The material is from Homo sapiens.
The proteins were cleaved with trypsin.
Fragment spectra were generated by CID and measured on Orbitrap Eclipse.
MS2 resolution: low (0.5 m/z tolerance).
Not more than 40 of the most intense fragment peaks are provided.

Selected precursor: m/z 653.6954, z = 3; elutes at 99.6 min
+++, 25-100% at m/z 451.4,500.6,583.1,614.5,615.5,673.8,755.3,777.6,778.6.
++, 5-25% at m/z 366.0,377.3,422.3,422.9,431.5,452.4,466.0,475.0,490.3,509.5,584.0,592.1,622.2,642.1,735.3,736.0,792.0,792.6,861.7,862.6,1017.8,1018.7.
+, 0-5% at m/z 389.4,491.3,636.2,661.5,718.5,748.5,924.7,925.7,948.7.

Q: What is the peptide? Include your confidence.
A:
1) [TMTpro]-EQVSISSFYYK[TMTpro]: high, 99%

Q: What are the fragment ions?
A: y3^2+ 389.4, b5-H2O^2+ 422.3, b5^2+ 431.5, y1 451.4, y1 isotope 452.4, b6-H2O^2+ 466.0, b6^2+ 475.0, b7-H2O^2+ 509.5, b8-H2O^2+ 583.1, b8^2+ 592.1, y2 614.5, y2 isotope 615.5, b3 661.5, b9^2+ 673.8, b4 748.5, b10^2+ 755.3, y3 777.6, y3 isotope 778.6, b5 861.7, b5 isotope 862.6, y4 924.7, b6 948.7

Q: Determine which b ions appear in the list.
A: b3, b4, b5, b6, b8, b9 and b10.

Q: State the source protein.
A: GATOR2 complex protein WDR59 (WDR59, Q6PJI9), residues 610 to 620.

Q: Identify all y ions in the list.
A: y1, y2, y3 and y4.

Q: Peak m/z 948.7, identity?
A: That peak, m/z 948.7, is b6: the first 6 residues (EQVSIS), charge 1+.